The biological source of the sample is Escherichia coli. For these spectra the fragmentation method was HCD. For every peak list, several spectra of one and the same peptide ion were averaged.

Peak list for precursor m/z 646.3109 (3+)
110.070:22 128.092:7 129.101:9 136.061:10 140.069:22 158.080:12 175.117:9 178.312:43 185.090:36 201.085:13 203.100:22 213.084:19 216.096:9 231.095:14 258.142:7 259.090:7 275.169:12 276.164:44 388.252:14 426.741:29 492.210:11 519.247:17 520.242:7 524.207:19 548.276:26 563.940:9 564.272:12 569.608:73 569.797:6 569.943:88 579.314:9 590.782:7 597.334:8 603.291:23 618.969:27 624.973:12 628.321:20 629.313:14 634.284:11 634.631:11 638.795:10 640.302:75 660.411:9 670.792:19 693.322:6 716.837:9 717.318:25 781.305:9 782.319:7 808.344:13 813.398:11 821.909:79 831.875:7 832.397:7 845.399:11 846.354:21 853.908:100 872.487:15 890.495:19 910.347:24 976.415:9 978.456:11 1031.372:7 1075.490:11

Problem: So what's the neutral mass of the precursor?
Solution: Mass (neutral) 1935.911 Da, computed as (m/z − 1.00728) × 3.

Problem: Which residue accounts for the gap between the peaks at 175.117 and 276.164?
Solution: Observed difference: 101.047. Matching residue: threonine (T). Residue mass: 101.048.

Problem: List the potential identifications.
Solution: ETPLRPPVHEM[+15.9949]DNETR
Assignment confidence: 0.99
Alternative assignments: n/a

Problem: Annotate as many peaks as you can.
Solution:
175.117,y1
276.164,y2
519.247,y4
781.305,y6
910.347,y7
524.207,y8 2+
670.792,y11 2+
853.908,y14 2+
569.608,y14 3+
603.291,y15 3+
231.095,b2
597.334,b5
890.495,b8
717.318,y6-CH4SO
846.354,y7-CH4SO
492.210,y8-CH4SO 2+
638.795,y11-CH4SO 2+
821.909,y14-CH4SO 2+
845.399,y14-NH3 2+
213.084,b2-H2O
579.314,b5-H2O
872.487,b8-H2O
569.797,b10-H2O 2+
624.973,prec-CH4SO 3+
640.302,prec-H2O 3+
660.411,internal-PLRPPV
110.070,imm H
520.242,y4 13C
569.943,y14 3+ 13C
782.319,y6 13C